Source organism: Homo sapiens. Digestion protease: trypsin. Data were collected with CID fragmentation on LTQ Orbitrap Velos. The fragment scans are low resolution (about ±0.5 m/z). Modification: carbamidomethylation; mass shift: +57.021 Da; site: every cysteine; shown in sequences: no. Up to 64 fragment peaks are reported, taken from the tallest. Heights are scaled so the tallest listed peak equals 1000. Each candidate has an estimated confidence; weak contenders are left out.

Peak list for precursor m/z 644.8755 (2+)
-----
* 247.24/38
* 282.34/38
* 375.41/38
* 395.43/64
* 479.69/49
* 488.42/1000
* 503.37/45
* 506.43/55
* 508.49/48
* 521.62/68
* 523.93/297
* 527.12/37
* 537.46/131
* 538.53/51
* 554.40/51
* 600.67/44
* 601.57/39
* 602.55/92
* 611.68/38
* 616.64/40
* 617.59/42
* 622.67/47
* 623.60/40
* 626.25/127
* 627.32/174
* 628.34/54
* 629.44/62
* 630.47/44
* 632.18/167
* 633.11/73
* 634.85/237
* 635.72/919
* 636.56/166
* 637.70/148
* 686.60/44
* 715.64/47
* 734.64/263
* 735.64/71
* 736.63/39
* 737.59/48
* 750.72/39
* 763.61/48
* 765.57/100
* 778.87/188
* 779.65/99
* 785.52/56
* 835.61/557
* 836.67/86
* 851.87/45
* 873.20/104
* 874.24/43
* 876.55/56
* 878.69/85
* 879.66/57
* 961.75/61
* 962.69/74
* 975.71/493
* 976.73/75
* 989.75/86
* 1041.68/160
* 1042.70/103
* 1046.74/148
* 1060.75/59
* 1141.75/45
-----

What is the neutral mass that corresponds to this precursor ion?
Neutral mass = 2 × (m/z − 1.00728) = 1287.736 Da.

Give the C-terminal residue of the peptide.
Lysine, K.

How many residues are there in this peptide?
Length: 11 residues.

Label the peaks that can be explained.
282.34: y2
395.43: y3
508.49: y4
765.57: y6
878.69: y7
975.71: y8
488.42: y8++
1046.74: y9
523.93: y9++
1141.75: y10-H2O
506.43: b5-H2O
763.61: b7-H2O
876.55: b8-H2O
989.75: b9-H2O
635.72: parent-H2O++
879.66: y7 13C
976.73: y8 13C

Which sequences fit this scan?
ELAPLQELIEK[+6.0201] (0.99)

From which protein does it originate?
MOB kinase activator 1A (MOB1A, Q9H8S9), residues 200 to 210 (not unique: other genes encoding it, 1).

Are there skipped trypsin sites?
Count: 0.